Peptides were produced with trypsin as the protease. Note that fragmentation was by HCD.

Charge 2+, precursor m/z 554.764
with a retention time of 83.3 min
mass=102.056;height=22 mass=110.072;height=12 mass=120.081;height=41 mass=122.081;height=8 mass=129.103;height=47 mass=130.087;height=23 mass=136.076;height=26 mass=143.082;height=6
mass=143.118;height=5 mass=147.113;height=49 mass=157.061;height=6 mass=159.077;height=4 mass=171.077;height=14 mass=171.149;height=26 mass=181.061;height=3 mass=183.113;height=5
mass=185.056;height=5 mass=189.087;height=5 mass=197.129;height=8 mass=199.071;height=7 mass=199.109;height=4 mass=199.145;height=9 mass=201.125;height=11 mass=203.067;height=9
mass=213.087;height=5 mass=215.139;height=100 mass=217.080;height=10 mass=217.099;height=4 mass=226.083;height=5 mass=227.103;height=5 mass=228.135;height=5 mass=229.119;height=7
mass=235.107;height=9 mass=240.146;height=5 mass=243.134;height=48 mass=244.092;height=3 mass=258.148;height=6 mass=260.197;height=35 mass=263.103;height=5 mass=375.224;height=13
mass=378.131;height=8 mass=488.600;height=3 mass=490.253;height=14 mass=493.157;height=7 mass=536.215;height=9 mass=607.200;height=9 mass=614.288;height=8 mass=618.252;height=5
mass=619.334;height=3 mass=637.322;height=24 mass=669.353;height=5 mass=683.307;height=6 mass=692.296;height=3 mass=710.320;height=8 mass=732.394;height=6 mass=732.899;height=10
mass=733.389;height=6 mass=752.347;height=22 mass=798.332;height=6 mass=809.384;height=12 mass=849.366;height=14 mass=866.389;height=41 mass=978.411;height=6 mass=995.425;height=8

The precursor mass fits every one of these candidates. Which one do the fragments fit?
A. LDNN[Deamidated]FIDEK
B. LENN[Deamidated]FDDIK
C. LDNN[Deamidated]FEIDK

Answer B: LENN[Deamidated]FDDIK. Matching b and y ions: 3 for A, 9 for B and 4 for C.

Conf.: very high
Assigned peaks: 102.056 immonium E, 120.081 immonium F, 129.103 y1-H2O, 130.087 y1-NH3, 147.113 y1, 201.125 internal-DI-CO, 215.139 a2, 226.083 internal-EN-H2O, 229.119 internal-DI, 235.107 internal-N[Deamidated]F-CO, 243.134 b2, 244.092 internal-EN, 260.197 y2, 263.103 internal-N[Deamidated]F, 375.224 y3, 378.131 internal-N[Deamidated]FD, 490.253 y4, 493.157 internal-N[Deamidated]FDD, 637.322 y5, 752.347 y6, 849.366 y7-NH3, 866.389 y7, 978.411 y8-NH3, 995.425 y8